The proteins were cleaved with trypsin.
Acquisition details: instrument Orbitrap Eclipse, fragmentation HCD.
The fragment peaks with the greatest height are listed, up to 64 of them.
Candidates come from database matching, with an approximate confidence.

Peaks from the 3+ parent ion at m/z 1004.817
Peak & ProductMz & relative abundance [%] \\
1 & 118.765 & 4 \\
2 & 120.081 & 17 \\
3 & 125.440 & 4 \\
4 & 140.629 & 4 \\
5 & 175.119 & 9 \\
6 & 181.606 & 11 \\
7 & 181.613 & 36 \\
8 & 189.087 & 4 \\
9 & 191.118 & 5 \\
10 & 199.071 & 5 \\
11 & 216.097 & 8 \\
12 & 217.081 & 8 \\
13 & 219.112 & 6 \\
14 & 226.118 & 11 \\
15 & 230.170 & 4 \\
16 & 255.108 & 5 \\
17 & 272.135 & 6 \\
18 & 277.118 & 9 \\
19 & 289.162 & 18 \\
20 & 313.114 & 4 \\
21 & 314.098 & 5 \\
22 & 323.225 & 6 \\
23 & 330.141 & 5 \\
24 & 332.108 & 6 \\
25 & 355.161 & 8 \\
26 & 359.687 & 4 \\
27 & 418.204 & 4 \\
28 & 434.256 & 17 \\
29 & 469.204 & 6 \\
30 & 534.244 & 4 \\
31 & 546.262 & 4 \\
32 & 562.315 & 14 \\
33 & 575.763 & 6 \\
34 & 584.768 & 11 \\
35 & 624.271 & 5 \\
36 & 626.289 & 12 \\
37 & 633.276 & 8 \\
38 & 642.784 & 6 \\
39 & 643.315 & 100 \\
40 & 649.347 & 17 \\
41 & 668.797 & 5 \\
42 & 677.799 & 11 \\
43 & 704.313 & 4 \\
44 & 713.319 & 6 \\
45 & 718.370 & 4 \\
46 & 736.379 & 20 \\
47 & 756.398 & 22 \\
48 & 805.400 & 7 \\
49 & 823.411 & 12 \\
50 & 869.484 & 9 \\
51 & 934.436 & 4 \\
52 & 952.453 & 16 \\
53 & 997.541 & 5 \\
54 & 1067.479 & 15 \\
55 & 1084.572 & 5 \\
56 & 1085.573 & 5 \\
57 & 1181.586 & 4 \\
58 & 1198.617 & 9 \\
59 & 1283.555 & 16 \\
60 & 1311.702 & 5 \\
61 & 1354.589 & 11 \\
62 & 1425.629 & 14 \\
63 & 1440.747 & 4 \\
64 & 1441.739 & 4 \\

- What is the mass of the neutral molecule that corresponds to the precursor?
  3011.429 Da, i.e. (m/z − 1.00728) × 3.

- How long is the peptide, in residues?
  24 residues long.

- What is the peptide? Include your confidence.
  (tmtpro)-EQSSSEDTDAAFELNSQLLPQENR (0.99)

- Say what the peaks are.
  175.119 = y1+, 289.162 = y2+, 418.204 = y3+, 546.262 = y4+, 643.315 = y5+, 756.398 = y6+, 869.484 = y7+, 997.541 = y8+, 1084.572 = y9+, 1198.617 = y10+, 1311.702 = y11+, 1440.747 = y12+, 434.256 = b1+, 562.315 = b2+, 649.347 = b3+, 736.379 = b4+, 823.411 = b5+, 952.453 = b6+, 1067.479 = b7+, 1283.555 = b9+, 1354.589 = b10+, 1425.629 = b11+, 272.135 = y2-NH3+, 626.289 = y5-NH3+, 1181.586 = y10-NH3+, 718.370 = b4-H2O+, 805.400 = b5-H2O+, 934.436 = b6-H2O+, 189.087 = SE-CO internal, 191.118 = AF-CO internal, 199.071 = SE-H2O internal, 216.097 = QS internal, 217.081 = SE internal, 219.112 = AF internal, 226.118 = PQ internal, 277.118 = FE internal, 314.098 = SED-H2O internal, 330.141 = NSQ internal, 332.108 = SED internal, 355.161 = PQE internal, 469.204 = PQEN internal, 120.081 = imm F, 1085.573 = y9+ isotope, 1441.739 = y12+ isotope